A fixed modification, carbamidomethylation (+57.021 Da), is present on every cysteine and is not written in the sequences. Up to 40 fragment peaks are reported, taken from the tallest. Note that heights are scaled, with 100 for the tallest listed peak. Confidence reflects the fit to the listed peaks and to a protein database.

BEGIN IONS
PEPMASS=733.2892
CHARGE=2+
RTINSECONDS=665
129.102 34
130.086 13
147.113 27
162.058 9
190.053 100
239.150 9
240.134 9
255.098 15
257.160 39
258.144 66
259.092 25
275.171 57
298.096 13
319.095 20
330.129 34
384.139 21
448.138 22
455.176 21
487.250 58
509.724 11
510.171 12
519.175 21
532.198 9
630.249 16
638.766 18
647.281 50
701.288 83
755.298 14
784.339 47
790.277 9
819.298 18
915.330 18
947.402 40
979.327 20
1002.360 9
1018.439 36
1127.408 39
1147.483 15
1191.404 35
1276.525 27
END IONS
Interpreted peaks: {"190.053": "b1", "701.288": "p-CH4SO(2+)", "258.144": "y2-NH3", "487.250": "y4", "275.171": "y2", "647.281": "y5", "784.339": "y6", "947.402": "y7", "1127.408": "b9-CH4SO", "257.160": "y2-H2O", "1018.439": "y8", "1191.404": "b9", "330.129": "EEA internal", "129.102": "y1-H2O", "1276.525": "y10", "147.113": "y1", "259.092": "EE internal", "448.138": "b3", "519.175": "b4", "384.139": "b3-CH4SO", "455.176": "b4-CH4SO", "979.327": "b7", "319.095": "b2", "819.298": "b6", "915.330": "b7-CH4SO", "638.766": "y10(2+)", "630.249": "y5-NH3", "1147.483": "y9", "255.098": "b2-CH4SO", "755.298": "b6-CH4SO", "298.096": "HC internal", "130.086": "y1-NH3", "509.724": "y8(2+)", "532.198": "AYHC internal", "162.058": "a1"}
Shortlist: {"[Acetyl]-M[Oxidation]EEAYHCPDQK": 0.99}
Elemental formula: C60H88N16O23S2
Calculated monoisotopic mass: 1464.5650 Da
Precursor error: -0.8 ppm
Explained intensity: 96%
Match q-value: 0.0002
Neutral mass: 1464.564 Da

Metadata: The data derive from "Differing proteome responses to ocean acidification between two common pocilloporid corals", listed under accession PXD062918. Taxonomy: Stylophora pistillata. The peptides come from proteins digested with trypsin. The technique used to fragment the peptides was HCD.